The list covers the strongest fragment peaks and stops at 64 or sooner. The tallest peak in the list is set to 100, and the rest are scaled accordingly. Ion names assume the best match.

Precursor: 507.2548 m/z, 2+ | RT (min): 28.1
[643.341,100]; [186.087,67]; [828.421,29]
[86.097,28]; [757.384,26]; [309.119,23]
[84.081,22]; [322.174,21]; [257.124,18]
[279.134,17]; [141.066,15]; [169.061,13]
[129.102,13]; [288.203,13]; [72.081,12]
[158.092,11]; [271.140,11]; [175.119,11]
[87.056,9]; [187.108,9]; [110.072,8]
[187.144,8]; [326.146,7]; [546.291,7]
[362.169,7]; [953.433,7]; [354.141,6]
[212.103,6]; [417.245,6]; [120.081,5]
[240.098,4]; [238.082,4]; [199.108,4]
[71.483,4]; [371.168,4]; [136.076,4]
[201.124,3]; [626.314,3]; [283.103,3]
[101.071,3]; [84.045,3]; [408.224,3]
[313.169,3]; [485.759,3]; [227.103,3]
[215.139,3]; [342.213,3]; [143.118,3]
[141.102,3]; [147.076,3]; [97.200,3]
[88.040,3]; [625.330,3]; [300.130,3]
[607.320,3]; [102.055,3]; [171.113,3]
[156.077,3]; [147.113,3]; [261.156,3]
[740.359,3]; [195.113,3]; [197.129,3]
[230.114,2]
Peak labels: y5 at 643.34, b2 at 186.09, y7 at 828.42, Imm-L/I at 86.10, y6 at 757.38, y5 2+ at 322.17, b3 at 257.12, b2-NH3 at 169.06, y2 at 288.20, a2 at 158.09, y1 at 175.12, Imm-N at 87.06, y4 at 546.29, b4-NH3 at 354.14, int. NP at 212.10, y3 at 417.25, b3-NH3 at 240.10, int. PE-CO at 199.11, b4 at 371.17, y5-NH3 at 626.31, Imm-E-H2O at 84.05, y5-H2O 2+ at 313.17, int. PE at 227.10, y5-H2O at 625.33, int. NAN at 300.13, Imm-E at 102.06, y6-NH3 at 740.36
Putative peptide: ANANPEELR
Assignment confidence: 0.99
Chemical formula: C41H68N14O16; Calculated monoisotopic mass: 1012.4938 Da; Precursor error: +1.3 ppm; Bonds covered: 7 of 8; Protein match: ATP synthase subunit delta, mitochondrial (F58F12.1, Q09544); Organism: Caenorhabditis elegans; Measured neutral mass: 1012.495 Da; Cleavage: one end was not made by the enzyme

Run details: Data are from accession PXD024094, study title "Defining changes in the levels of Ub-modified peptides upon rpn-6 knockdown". Species of origin: Caenorhabditis elegans. Study of how proteasome loss changes ubiquitinated peptides in young adult Caenorhabditis elegans. Day-5 adult worms were fed control vector RNAi or rpn-6 RNAi, and diGly-modified peptides were enriched and quantified label-free. Sample conditions: material: whole worms; genotype: wild type; time: day 5 of adulthood; extract: diGly (K-ε-GG) peptide enrichment; treatment: vector RNAi (control). Proteolysis: trypsin. Run on Q Exactive HF, fragmented with HCD.